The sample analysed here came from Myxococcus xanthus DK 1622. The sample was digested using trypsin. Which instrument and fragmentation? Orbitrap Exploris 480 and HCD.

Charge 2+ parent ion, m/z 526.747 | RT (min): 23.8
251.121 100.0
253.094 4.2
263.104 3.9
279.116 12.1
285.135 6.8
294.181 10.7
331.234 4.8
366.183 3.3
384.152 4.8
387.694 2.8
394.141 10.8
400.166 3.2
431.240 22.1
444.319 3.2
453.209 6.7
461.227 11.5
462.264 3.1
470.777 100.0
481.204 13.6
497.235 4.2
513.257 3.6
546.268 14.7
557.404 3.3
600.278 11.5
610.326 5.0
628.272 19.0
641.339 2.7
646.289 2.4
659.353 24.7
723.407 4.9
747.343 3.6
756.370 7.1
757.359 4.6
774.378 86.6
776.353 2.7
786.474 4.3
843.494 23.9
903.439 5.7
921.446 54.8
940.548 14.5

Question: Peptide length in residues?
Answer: Length: 8 residues.

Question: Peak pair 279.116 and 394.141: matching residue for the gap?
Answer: Between the peaks lies a gap of 115.025, matching aspartate (D), for which the residue mass is 115.027.

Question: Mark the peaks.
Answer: y2+ = 294.181 | y3+ = 431.240 | y4+ = 546.268 | y5+ = 659.353 | y6+ = 774.378 | y6++ = 387.694 | y7+ = 921.446 | y7++ = 461.227 | b2+ = 279.116 | b3+ = 394.141 | y5-H2O+ = 641.339 | y6-H2O+ = 756.370 | y6-NH3+ = 757.359 | y7-H2O+ = 903.439 | a2+ = 251.121 | internal DH = 253.094 | internal FD = 263.104 | internal HF = 285.135 | internal DIDH = 481.204

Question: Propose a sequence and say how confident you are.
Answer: MFDIDHFK 99%

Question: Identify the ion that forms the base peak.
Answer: It is a2+ at m/z 251.121: the first 2 residues (MF), charge 1+, minus CO.

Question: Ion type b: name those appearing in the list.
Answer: b2 and b3.